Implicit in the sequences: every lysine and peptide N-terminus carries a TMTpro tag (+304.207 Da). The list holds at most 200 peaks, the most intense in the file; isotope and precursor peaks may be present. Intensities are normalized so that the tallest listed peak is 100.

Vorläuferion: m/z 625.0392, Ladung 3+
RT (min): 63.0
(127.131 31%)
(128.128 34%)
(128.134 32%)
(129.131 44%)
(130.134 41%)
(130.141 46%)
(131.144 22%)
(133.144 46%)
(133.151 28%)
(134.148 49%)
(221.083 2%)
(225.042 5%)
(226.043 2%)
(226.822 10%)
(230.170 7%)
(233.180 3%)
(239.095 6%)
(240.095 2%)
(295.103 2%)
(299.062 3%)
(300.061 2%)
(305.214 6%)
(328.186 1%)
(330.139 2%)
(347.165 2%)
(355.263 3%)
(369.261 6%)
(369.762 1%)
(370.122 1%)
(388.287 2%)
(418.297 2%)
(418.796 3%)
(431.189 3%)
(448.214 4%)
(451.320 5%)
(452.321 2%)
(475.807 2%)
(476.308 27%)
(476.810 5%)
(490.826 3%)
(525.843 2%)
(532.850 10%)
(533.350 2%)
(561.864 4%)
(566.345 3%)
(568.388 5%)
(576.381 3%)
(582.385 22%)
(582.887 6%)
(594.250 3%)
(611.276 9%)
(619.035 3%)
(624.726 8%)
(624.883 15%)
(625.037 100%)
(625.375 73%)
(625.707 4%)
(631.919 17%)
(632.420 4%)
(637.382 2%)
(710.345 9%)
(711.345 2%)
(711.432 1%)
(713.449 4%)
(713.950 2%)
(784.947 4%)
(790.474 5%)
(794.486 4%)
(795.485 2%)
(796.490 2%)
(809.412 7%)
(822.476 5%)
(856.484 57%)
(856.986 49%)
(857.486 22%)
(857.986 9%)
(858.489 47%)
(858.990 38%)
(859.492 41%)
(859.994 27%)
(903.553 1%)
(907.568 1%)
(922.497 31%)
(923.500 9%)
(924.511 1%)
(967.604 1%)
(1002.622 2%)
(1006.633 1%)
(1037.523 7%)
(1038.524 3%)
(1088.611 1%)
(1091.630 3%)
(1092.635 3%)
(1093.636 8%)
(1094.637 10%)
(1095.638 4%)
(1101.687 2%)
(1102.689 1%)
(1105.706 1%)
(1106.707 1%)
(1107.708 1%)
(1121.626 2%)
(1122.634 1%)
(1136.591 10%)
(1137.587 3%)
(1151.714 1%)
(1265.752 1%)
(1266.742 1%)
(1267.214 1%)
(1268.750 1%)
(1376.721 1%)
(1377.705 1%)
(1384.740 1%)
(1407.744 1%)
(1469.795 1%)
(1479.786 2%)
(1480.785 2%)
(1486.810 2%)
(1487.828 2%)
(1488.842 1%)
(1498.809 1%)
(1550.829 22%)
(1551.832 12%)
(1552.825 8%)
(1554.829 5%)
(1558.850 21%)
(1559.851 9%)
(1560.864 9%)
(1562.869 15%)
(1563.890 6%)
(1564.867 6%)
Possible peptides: {"KVDLVVYTGDR": "99%"}
Mods: only the fixed ones | Chemical formula: C72[13C]14H143N17[15N]4O24 | Calculated monoisotopic mass: 1872.0966 Da | Precursor error: -0.4 ppm | Share of listed intensity explained: 56% | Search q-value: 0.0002 | Organism: Bdellovibrio bacteriovorus | Neutral mass: 1872.096 Da | Order taken from the database: G9-R11
Marked peaks: reporter ion at 127.131, reporter ion at 128.128, reporter ion at 128.134, reporter ion at 129.131, reporter ion at 130.134, reporter ion at 130.141, reporter ion at 131.144, reporter ion at 133.144, reporter ion at 133.151, reporter ion at 134.148, tag ion at 305.214, int(VDL) at 328.186, y3-NH3 at 330.139, y3 at 347.165, b1^2 at 369.261, b1^2 13C at 369.762, b2^2 at 418.796, y4-NH3 at 431.189, y4 at 448.214, b3^2 at 476.308, b3^2 13C at 476.810, b4^2 at 532.850, b4^2 13C at 533.350, b5^2 at 582.385, b5^2 13C at 582.887, y5-NH3 at 594.250, y5 at 611.276, parent-H2O^3 at 619.035, parent^3 at 625.037, parent^3 13C at 625.375, parent^3 13C2 at 625.707, b6^2 at 631.919, b6^2 13C at 632.420, y6 at 710.345, y6 13C at 711.345, b7^2 at 713.449, b7^2 13C at 713.950, y7 at 809.412, y8 at 922.497, y8 13C at 923.500, y8 13C2 at 924.511, y9 at 1037.523, y9 13C at 1038.524, y10 at 1136.591, y10 13C at 1137.587

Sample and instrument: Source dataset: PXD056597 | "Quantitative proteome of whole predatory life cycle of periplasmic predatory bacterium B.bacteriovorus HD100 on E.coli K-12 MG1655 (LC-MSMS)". Origin (species): Bdellovibrio bacteriovorus HD100. Experimental condition: strain: HD100 and K-12 MG1655; material: cell pellet; genotype: wild type; medium: Ca/HEPES buffer. The protein sample was treated with trypsin for digestion. Data were collected on Orbitrap Fusion Lumos.